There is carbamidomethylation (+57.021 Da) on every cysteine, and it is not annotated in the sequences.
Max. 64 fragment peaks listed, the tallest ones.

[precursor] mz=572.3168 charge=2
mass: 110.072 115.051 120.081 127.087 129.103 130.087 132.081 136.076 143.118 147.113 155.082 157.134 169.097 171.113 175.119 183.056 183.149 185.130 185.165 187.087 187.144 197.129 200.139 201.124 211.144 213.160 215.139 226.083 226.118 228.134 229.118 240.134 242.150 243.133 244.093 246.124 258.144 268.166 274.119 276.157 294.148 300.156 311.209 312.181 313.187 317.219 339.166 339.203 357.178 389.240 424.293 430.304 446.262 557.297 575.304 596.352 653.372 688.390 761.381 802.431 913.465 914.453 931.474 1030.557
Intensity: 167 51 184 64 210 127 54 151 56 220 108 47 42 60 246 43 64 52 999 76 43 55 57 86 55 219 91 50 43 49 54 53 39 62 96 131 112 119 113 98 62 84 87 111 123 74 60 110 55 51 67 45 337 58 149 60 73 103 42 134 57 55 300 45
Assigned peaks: {"129.103": "y(1)-H2O", "130.087": "y(1)-NH3", "143.118": "GL-CO internal", "147.113": "y(1)", "171.113": "GL internal", "185.165": "a(2)", "200.139": "NL-CO internal", "201.124": "VE-CO internal", "213.160": "b(2)", "215.139": "LE-CO internal", "226.083": "EN-H2O internal", "228.134": "NL internal", "229.118": "VE internal", "243.133": "LE internal", "244.093": "EN internal", "258.144": "y(2)-H2O", "276.157": "y(2)", "300.156": "LEG internal", "339.166": "ENL-H2O internal", "357.178": "ENL internal", "389.240": "y(3)", "446.262": "y(4)", "557.297": "y(5)-H2O", "575.304": "y(5)", "688.390": "y(6)", "802.431": "y(7)", "913.465": "y(8)-H2O", "914.453": "y(8)-NH3", "931.474": "y(8)"}
Sequence: LVENLEGLEK
Conf.: 0.99
Modified residues: none
Formula: C50H86N12O18
Intensity explained: 58%
Backbone bonds with an ion: 8 of 9
Measured neutral mass: 1142.619 Da

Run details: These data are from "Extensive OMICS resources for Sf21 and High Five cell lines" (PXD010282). Species listed for the study: Spodoptera frugiperda and Trichoplusia ni. Sample conditions: strain: Sf21; material: cells; extract: tryptic peptides, high pH reversed-phase prefractionated; method: MaxQuant Andromeda peak list, HCD FTMS. The sample was digested using trypsin. Peaks come from MaxQuant's processed lists, in which most multiply charged fragments are given as 1+.